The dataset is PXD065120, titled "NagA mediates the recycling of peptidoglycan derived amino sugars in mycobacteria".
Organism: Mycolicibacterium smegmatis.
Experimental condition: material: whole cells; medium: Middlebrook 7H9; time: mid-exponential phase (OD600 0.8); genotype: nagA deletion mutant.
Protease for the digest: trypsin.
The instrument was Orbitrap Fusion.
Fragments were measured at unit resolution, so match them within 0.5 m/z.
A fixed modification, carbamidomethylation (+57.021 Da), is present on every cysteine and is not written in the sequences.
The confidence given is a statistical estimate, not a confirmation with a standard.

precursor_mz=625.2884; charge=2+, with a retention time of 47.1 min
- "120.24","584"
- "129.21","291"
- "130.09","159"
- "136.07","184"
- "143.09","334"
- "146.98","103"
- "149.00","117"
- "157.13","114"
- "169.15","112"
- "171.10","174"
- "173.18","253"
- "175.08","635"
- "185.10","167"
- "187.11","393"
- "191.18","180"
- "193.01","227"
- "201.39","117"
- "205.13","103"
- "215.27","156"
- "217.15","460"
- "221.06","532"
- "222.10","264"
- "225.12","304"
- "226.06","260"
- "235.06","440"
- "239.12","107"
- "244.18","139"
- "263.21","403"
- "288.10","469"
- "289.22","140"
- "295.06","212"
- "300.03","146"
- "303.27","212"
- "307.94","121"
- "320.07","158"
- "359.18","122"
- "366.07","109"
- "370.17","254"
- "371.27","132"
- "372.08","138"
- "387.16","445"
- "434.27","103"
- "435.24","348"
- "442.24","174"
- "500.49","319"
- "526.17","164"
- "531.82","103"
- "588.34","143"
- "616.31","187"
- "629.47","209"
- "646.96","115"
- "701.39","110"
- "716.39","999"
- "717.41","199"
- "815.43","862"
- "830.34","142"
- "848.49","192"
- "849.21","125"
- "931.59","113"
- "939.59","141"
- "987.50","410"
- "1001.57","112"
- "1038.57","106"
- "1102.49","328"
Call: FDGDVSELPDR
Confidence: 99%
Other possibilities: none close
Molecular formula: C53H80N14O21 | Error: +0.0 ppm | Intensity explained: 40% | Measured neutral mass: 1248.562 Da
Ion assignments: y1-H2O at 157.13, y1 at 175.08, a2 at 235.06, b2 at 263.21, b3 at 320.07, y3-NH3 at 370.17, y3 at 387.16, b4 at 435.24, y4 at 500.49, p-H2O^2+ at 616.31, y5 at 629.47, y6 at 716.39, y6 13C at 717.41, y7 at 815.43, y9 at 987.50, y10 at 1102.49